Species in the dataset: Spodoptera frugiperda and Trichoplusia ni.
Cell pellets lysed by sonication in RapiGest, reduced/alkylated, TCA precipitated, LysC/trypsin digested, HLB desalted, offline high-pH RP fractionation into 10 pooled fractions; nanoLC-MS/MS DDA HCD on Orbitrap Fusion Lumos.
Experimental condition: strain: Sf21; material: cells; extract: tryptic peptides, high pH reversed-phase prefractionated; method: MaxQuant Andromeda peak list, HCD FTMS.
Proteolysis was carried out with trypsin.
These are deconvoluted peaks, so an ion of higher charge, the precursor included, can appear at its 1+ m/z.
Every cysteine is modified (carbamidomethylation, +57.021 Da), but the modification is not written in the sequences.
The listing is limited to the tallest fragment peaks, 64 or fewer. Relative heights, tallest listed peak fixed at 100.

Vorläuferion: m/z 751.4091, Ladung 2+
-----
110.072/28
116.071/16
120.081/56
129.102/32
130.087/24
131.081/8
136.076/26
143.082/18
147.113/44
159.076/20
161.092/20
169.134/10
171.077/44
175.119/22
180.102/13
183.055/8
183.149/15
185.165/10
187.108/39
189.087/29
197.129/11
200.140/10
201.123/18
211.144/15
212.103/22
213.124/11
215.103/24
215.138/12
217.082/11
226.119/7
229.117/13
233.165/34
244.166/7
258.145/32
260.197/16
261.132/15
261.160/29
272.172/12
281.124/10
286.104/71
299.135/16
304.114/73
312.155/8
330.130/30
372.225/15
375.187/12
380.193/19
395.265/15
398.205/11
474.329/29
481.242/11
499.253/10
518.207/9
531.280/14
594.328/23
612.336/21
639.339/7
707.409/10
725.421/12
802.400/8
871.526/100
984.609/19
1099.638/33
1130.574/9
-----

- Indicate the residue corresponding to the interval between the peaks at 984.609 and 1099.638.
  The interval measures 115.029 and matches aspartate (D), residue mass 115.027.

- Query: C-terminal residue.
  Lysine, i.e. K.

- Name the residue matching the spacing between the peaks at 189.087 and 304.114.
  The difference is 115.027, which corresponds to aspartate (D), residue mass 115.027.

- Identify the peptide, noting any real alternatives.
  STDVDLPNSVTLIK (0.99)

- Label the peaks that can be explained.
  {"871.526": "y8", "304.114": "b3", "286.104": "b3-H2O", "147.113": "y1", "171.077": "b2-H2O", "1099.638": "y10", "129.102": "y1-H2O", "330.130": "internal DVD", "189.087": "b2", "474.329": "y4", "130.087": "y1-NH3", "612.336": "internal PNSVTL", "161.092": "a2", "984.609": "y9", "299.135": "internal PNS", "260.197": "y2", "398.205": "internal PNSV", "281.124": "internal PNS-H2O", "499.253": "internal PNSVT", "518.207": "b5"}

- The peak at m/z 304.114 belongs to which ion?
  The annotation at m/z 304.114 is b3, which stands for the first 3 residues (STD), charge 1+.

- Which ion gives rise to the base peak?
  That peak, m/z 871.526, is y8: the last 8 residues (PNSVTLIK), charge 1+.

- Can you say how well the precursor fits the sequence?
  Theoretical m/z 751.4090; mass error +0.1 ppm.

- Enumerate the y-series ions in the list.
  y1, y2, y4, y8, y9 and y10.